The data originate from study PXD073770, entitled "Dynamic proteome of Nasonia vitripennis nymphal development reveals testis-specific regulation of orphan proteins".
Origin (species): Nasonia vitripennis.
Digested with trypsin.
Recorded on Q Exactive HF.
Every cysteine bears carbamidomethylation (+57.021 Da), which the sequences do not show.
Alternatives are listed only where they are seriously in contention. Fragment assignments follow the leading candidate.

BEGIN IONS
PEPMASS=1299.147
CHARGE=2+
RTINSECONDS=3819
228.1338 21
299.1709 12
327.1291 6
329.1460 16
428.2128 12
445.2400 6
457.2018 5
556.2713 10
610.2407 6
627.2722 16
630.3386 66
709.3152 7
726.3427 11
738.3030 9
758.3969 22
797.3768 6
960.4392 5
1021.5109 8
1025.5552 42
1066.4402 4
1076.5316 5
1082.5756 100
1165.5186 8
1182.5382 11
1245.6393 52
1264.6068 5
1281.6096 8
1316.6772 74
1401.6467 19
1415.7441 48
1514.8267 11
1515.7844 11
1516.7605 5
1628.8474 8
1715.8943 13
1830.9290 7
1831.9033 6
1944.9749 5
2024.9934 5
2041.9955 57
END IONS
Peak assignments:
228.1338	b2
299.1709	b3
327.1291	internal-PND
329.1460	internal-QAE
428.2128	b4
457.2018	internal-QAEQ
556.2713	b5
627.2722	internal-PNDSNV
630.3386	y5
758.3969	y6
1021.5109	y19^2
1025.5552	y9
1066.4402	b10-NH3
1076.5316	y20-H2O^2
1082.5756	y10
1165.5186	b11-NH3
1182.5382	b11
1245.6393	y11
1281.6096	b12
1316.6772	y12
1415.7441	y13
1514.8267	y14
1628.8474	y15
1715.8943	y16
1830.9290	y17
2024.9934	y19-NH3
2041.9955	y19
Candidate peptides:
#1 VQAEQPNDSNVVAYGPGLQPQMVR [confident]
Modifications: none
Theoretical neutral mass: 2596.2704 Da